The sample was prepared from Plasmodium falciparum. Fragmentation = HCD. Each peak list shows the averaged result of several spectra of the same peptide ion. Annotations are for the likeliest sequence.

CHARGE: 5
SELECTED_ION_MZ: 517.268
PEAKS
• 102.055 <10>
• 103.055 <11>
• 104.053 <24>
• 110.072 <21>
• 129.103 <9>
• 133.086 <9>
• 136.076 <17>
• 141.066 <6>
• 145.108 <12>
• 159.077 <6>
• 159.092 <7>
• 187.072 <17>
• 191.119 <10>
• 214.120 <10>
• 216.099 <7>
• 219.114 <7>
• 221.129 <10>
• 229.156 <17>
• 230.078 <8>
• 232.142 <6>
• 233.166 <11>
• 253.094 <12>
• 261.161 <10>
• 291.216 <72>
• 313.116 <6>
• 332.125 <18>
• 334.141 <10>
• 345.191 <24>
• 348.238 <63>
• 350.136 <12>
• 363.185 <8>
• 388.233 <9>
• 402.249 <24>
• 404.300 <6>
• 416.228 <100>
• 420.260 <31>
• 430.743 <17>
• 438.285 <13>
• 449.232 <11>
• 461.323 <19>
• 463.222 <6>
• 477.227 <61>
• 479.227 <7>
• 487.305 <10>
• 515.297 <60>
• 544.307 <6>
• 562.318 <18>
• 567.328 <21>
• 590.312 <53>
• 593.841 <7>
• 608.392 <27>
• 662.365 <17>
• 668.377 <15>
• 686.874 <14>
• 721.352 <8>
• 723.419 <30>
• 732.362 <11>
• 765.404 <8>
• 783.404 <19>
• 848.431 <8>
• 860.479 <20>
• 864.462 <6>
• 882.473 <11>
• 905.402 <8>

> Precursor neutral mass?
Using (m/z − 1.00728) × 5, the mass is 2581.304 Da.

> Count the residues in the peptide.
Length: 21 residues.

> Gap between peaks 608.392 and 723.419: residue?
Subtraction gives 115.027, which matches the residue mass of aspartate (D) (115.027).

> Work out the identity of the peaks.
| m/z | ion |
|---|---|
| 291.22 | y1 +K(+144.10) |
| 348.24 | y2 +G |
| 461.32 | y3 +I |
| 608.39 | y4 +F |
| 723.42 | y5 +D |
| 860.48 | y6 +H |
| 430.74 | y6^2 |
| 544.31 | y8^2 +NL |
| 593.84 | y9^2 +V |
| 686.87 | y11^2 +GE |
| 345.19 | b2 +(+144.10)-AE |
| 416.23 | b3 +A |
| 515.30 | b4 +V |
| 662.37 | b5 +F |
| 848.43 | b7 +AD |
| 388.23 | a3 |
| 487.31 | a4 |
| 159.08 | int AD-28 |
| 187.07 | int AD |
| 191.12 | int FA-28 |
| 214.12 | int VN |
| 216.10 | int NT |
| 219.11 | int FA |
| 230.08 | int DN |
| 233.17 | int FI-28 |
| 253.09 | int HD |
| 261.16 | int FI |
| 334.14 | int FAD |
| 102.06 | immonium E |
| 110.07 | immonium H |
| 145.11 | whole tag |

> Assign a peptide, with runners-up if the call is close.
{"(+144.10)-AEAVFADNTFGEVNLHDFIGK(+144.10)": 0.99}

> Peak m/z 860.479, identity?
The annotation at m/z 860.479 is y6, which stands for the last 6 residues (HDFIGK), charge 1+.

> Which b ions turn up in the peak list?
b2, b3, b4, b5 and b7.

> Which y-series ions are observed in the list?
y1, y2, y3, y4, y5, y6, y8, y9 and y11.